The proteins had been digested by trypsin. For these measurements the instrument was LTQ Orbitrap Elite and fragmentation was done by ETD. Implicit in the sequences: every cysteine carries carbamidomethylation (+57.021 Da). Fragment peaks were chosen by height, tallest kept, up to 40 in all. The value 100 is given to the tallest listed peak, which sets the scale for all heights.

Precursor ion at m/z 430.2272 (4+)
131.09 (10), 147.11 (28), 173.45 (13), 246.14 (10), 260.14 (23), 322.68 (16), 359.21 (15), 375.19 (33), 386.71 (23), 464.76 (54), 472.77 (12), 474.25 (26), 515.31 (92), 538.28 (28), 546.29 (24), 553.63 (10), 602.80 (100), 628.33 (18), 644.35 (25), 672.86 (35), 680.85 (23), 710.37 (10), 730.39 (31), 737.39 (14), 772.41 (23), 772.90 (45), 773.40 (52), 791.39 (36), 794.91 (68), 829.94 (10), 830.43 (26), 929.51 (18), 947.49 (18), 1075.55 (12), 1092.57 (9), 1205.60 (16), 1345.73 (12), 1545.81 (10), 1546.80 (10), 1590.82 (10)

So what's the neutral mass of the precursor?
1716.880 Da, calculated as (m/z − 1.00728) × 4.

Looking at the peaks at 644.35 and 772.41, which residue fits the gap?
The gap amounts to 128.06; the matching residue is glutamine (Q) at residue mass 128.06.

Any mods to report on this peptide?
Nope.

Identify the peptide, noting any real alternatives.
* DLEVPGYRQERVEK, probability 99%

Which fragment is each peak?
131.09 is z1+; 147.11 is y1+; 246.14 is c2+; 260.14 is z2+; 322.68 is z5++; 359.21 is z3+; 375.19 is c3+; 386.71 is z6++; 464.76 is z7++; 474.25 is c4+; 515.31 is z4+; 538.28 is c9++; 546.29 is z8++; 602.80 is c10++; 628.33 is c6+; 644.35 is z5+; 672.86 is z11++; 680.85 is c11++; 730.39 is c12++; 737.39 is z12++; 772.41 is z6+; 791.39 is c7+; 794.91 is c13++; 929.51 is z7+H+; 947.49 is c8+; 1075.55 is c9+; 1092.57 is z8+H+; 1345.73 is z11+H+

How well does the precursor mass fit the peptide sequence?
The calculated value is m/z 430.2272, and the resulting error is +0.1 ppm.

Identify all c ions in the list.
c2, c3, c4, c6, c7, c8, c9, c10, c11, c12 and c13.

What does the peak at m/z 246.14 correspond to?
That peak, m/z 246.14, is c2+: the first 2 residues (DL), charge 1+.

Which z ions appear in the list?
z1, z2, z3, z4, z5, z6, z7, z8, z11 and z12.